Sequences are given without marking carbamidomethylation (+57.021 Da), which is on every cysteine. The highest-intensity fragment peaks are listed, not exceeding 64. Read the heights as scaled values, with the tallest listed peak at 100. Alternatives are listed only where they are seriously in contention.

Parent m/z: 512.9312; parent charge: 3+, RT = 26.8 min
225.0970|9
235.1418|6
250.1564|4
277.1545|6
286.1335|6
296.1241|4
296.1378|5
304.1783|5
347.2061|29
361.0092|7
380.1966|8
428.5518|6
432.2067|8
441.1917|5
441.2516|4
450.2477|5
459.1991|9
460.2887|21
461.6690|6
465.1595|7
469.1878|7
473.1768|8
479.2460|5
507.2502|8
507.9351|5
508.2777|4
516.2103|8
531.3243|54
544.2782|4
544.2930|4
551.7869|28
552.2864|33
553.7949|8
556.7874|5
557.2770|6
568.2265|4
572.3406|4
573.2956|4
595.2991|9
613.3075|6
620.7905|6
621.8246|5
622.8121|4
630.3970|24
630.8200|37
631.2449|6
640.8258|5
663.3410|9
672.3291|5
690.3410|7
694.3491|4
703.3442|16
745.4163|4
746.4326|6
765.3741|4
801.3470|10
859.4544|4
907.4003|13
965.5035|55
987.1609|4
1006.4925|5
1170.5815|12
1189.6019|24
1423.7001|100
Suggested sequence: IYASHGYDVALTAR - almost certain
Theoretical neutral mass: 1535.7732 Da
Mass error: -1.0 ppm
Explained intensity: 67%
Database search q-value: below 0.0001
From protein: Ketoacyl reductase hetN (hetN, A0A0H3C620)
Position in protein: 22-35
Organism: Caulobacter vibrioides
Precursor neutral mass: 1535.772 Da
Annotation: {"225.10": "int SH", "277.15": "b2", "296.14": "int ASH", "347.21": "y3", "459.20": "int YASH", "460.29": "y4", "473.18": "int HGYD", "507.25": "precursor-NH3+++", "531.32": "y5", "551.79": "y10++", "552.29": "y10++ iso1", "595.30": "y11++", "621.82": "y12-H2O++", "630.40": "y6", "630.82": "y12++", "703.34": "y13-H2O++", "745.42": "y7", "907.40": "b8", "965.50": "y9", "1189.60": "y11", "1423.70": "y13"}

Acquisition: Sample organism: Caulobacter vibrioides NA1000. Proteins were subjected to digestion with trypsin. Spectrometer: timsTOF Pro.